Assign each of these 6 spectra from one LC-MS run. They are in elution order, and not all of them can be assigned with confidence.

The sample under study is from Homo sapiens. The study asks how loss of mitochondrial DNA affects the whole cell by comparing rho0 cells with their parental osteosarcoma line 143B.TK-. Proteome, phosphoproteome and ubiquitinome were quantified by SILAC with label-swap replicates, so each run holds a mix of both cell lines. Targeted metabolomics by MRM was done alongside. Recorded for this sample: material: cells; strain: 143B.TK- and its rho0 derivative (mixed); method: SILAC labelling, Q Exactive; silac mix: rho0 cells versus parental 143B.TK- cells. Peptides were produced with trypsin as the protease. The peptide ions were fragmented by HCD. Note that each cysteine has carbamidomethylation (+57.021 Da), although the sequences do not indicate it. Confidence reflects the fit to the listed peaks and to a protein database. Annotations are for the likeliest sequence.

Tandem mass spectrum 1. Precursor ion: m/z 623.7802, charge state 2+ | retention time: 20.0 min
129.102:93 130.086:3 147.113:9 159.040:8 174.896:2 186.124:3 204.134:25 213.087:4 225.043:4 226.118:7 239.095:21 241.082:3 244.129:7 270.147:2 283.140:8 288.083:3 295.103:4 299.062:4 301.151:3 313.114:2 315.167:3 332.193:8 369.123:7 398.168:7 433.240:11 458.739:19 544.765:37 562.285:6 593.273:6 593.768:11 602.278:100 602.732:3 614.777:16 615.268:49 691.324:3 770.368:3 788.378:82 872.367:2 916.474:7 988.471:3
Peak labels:
y1-H2O: 129.102
y7: 788.378
parent-NH3(2+): 615.268
y10(2+): 544.765
y2: 204.134
y8(2+): 458.739
parent-H2O(2+): 614.777
y4: 433.240
y1: 147.113
y3: 332.193
b1: 159.040
int DK: 244.129
y8: 916.474
y5: 562.285
int GDK: 301.151
y1-NH3: 130.086
y2-H2O: 186.124
y3-NH3: 315.167
y6: 691.324
y7-H2O: 770.368
Call: [Carbamyl]-DGDKPEETQGK, 0.99
Mods: carbamylation on the N-terminus
Molecular formula: C49H79N15O23
Error: -1.2 ppm
Bond coverage: 9 of 10
Protein match: Neutral alpha-glucosidase AB (GANAB, Q14697)

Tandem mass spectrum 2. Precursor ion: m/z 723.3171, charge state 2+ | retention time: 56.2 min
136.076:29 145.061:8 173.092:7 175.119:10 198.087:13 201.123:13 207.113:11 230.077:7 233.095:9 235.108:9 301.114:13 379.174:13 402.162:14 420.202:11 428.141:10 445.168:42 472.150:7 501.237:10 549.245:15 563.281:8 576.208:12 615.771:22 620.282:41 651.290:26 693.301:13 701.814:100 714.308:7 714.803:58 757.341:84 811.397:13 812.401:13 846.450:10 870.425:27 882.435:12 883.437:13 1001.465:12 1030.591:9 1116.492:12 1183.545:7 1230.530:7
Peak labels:
y6: 757.341
parent-NH3(2+): 714.803
b4: 445.168
y5: 620.282
y7: 870.425
y11(2+): 651.290
y10(2+): 615.771
y4: 549.245
y6(2+): 379.174
int AND: 301.114
b2-H2O: 198.087
b5: 576.208
y8: 1001.465
y9: 1116.492
y3: 420.202
y8(2+): 501.237
b4-NH3: 428.141
y1: 175.119
b1: 145.061
int ND: 230.077
y10: 1230.530
parent-H2O(2+): 714.308
Call: [Carbamyl]-TANDMIHAENMR, 0.99
Mods: carbamylation on the N-terminus
Molecular formula: C56H92N20O21S2
Error: +0.6 ppm
Bond coverage: 10 of 11
Protein match: Moesin (MSN, P26038)

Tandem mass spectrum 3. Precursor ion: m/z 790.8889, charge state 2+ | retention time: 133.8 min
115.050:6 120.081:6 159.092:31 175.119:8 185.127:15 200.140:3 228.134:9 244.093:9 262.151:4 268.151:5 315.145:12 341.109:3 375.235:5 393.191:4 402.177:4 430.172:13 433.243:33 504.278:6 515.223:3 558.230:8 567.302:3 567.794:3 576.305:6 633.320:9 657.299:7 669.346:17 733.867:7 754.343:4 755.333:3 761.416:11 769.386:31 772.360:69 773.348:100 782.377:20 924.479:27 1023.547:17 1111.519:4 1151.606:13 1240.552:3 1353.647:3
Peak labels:
Imm-W: 159.092
y7: 924.479
parent-NH3(2+): 782.377
y10(2+): 669.346
y8: 1023.547
y9: 1151.606
b3: 430.172
int WQ: 315.145
y6: 761.416
int QV: 228.134
y5: 633.320
b2: 244.093
y1: 175.119
b4: 558.230
y11(2+): 733.867
b5: 657.299
b1: 115.050
y4: 504.278
y9(2+): 576.305
y3: 375.235
a3: 402.177
y2: 262.151
y9-NH3(2+): 567.794
int QV-CO: 200.140
y9-H2O(2+): 567.302
Call: [Carbamyl]-AEWQVYKEEISR, 0.99
Mods: carbamylation on the N-terminus
Molecular formula: C70H105N19O23
Error: +0.1 ppm
Bond coverage: 11 of 11
Protein match: Transcription factor A, mitochondrial (TFAM, Q00059)

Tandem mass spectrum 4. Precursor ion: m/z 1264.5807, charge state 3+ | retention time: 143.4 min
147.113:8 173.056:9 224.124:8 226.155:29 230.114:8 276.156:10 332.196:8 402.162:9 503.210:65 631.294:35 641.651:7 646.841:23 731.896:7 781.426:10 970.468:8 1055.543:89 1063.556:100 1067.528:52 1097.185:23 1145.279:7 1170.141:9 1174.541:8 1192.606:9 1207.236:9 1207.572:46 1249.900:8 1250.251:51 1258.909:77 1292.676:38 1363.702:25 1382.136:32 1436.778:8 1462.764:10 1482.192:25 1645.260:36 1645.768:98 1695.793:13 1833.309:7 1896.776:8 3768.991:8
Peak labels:
y29(2+)+i: 1645.768
parent-NH3(3+): 1258.909
b4: 503.210
y9: 1067.528
y11: 1292.676
y29(2+): 1645.260
y5: 631.294
y24(2+): 1382.136
int PK: 226.155
y12: 1363.702
y11(2+): 646.841
y30(2+): 1695.793
y2: 276.156
y13: 1462.764
y14(2+): 781.426
y32(3+): 1207.236
b1: 173.056
b3: 402.162
int TQ: 230.114
y8: 970.468
y1: 147.113
y13(2+): 731.896
Call: [Carbamyl]-ETQTPVMAQPKEDEEEDDDVVAPKPPIEPEEEK, 0.90
Mods: carbamylation on the N-terminus
Molecular formula: C160H251N39O65S
Error: -1.4 ppm
Bond coverage: 13 of 32
Protein match: Cytoplasmic dynein 1 intermediate chain 2 (DYNC1I2, Q13409)

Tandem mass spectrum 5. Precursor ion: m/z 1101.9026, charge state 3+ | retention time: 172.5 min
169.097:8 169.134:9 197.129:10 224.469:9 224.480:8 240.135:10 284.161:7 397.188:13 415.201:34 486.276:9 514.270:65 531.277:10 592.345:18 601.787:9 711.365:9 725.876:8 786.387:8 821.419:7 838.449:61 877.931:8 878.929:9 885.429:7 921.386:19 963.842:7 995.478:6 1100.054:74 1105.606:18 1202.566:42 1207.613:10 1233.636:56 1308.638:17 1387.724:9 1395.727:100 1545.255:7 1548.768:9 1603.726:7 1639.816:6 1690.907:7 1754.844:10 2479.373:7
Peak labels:
y29(2+): 1395.727
y23(2+): 1100.054
b5: 514.270
b8: 838.449
y26(2+): 1233.636
b4: 415.201
b11: 1105.606
int PNIPGI: 592.345
b4-H2O: 397.188
b2: 197.129
y5: 531.277
a5: 486.276
a2: 169.134
b3: 284.161
b8-NH3: 821.419
Call: PVSMVPNIPGIPGPPVNSSGSISPSGHPIPSEAK, 0.60; else something else, 0.40

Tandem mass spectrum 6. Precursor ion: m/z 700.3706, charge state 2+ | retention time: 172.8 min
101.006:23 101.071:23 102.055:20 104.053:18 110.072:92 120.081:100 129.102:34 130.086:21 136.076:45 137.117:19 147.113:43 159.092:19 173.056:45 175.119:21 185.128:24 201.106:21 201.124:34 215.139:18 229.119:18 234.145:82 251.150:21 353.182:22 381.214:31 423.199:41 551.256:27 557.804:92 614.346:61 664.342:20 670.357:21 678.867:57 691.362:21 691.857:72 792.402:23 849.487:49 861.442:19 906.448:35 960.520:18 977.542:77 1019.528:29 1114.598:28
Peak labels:
Imm-F: 120.081
Imm-H: 110.072
y9(2+): 557.804
y2: 234.145
y8: 977.542
parent-NH3(2+): 691.857
y10(2+): 614.346
y7: 849.487
b1: 173.056
y1: 147.113
b3: 423.199
b7: 906.448
y1-H2O: 129.102
y3: 381.214
b8: 1019.528
y9: 1114.598
b4: 551.256
b6: 792.402
Imm-Q: 101.071
parent-H2O(2+): 691.362
y1-NH3: 130.086
int LH: 251.150
b5: 664.342
Imm-E: 102.055
y8-NH3: 960.520
Call: [Carbamyl]-ELHQLQNLFSK, 0.99
Mods: carbamylation on the N-terminus
Molecular formula: C62H98N18O19
Error: +0.8 ppm
Bond coverage: 10 of 10
Protein match: GPI ethanolamine phosphate transferase 3, catalytic subunit (PIGO, Q8TEQ8)